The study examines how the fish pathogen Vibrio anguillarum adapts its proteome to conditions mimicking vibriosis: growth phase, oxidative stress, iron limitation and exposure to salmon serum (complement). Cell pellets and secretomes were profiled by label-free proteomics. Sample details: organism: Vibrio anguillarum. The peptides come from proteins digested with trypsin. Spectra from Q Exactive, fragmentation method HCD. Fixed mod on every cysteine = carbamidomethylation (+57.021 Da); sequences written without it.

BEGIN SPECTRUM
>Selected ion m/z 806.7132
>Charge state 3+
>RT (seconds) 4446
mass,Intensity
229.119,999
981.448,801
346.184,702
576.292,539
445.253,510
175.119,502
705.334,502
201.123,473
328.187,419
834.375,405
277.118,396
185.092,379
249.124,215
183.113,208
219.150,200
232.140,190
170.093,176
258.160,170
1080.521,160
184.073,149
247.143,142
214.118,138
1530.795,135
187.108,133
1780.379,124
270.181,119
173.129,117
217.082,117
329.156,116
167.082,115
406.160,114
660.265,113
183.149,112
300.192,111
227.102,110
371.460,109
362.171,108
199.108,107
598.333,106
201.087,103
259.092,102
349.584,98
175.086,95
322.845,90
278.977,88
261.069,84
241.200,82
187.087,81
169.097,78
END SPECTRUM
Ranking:
1. LDVFDTTVNM(+15.99)WVFEEMVNGR	0.98
Mods: oxidation on M10; Chemical formula: C107H160N26O34S2; Calculated mass: 2417.1032 Da; Precursor mass error: +6.0 ppm; Cleavages seen: 11 of 19; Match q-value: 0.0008; Observed mass: 2417.118 Da; Stretches of unproven order: L1-D2, F4-W11
Interpreted peaks: 175.12 y_1, 201.12 a_2, 214.12 int. VN, 217.08 int. DT, 219.15 int. VF-CO, 229.12 b_2, 232.14 y_2, 247.14 int. VF, 249.12 int. FE-CO, 259.09 int. EE, 277.12 int. FE, 300.19 a_3, 328.19 b_3, 329.16 y_3-NH3, 346.18 y_3, 362.17 int. DVF, 406.16 int. FEE, 445.25 y_4, 576.29 y_5, 705.33 y_6, 834.38 y_7, 981.45 y_8, 1080.52 y_9